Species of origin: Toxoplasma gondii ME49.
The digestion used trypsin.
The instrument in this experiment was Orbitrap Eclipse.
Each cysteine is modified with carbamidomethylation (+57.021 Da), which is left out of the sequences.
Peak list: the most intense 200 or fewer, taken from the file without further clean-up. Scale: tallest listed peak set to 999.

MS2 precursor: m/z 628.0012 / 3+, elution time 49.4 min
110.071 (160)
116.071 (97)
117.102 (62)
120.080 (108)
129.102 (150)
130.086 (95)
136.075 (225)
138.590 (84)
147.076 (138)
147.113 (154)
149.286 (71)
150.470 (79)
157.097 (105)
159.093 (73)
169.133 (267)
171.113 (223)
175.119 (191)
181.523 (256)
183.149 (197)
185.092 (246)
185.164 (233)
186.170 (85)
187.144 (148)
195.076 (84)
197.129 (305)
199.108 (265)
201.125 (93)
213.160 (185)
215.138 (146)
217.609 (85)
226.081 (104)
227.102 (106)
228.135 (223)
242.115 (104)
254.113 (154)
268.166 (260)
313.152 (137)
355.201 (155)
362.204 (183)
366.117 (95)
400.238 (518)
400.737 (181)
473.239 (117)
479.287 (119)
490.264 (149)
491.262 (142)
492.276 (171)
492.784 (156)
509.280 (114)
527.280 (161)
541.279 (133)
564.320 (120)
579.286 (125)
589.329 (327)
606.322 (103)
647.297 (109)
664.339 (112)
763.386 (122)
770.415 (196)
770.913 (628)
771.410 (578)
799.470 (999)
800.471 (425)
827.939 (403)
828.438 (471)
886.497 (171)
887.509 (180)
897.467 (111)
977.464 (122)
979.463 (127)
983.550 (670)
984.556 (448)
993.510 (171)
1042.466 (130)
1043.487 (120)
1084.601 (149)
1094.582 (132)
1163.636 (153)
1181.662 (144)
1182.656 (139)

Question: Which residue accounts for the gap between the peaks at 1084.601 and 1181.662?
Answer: Here the gap is 97.061, a match for proline (P) with its residue mass of 97.053.

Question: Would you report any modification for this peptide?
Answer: None to report.

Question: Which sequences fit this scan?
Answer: SSPVASTAPTPSPLVQSQK
Confidence: 99%

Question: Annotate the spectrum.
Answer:
y1-H2O: 129.102
y1-NH3: 130.086
a2: 147.076
y1: 147.113
b3-H2O: 254.113
int. PVA: 268.166
int. SPVA: 355.201
y3: 362.204
y7²⁺: 400.238
y7²⁺ isotope: 400.737
y4-NH3: 473.239
y4: 490.264
y9²⁺: 492.276
int. PVASTA: 527.280
y5: 589.329
y7: 799.470
y7 isotope: 800.471
y8: 886.497
y9: 983.550
y9 isotope: 984.556
y10: 1084.601
y11-H2O: 1163.636
y11: 1181.662
y11 isotope: 1182.656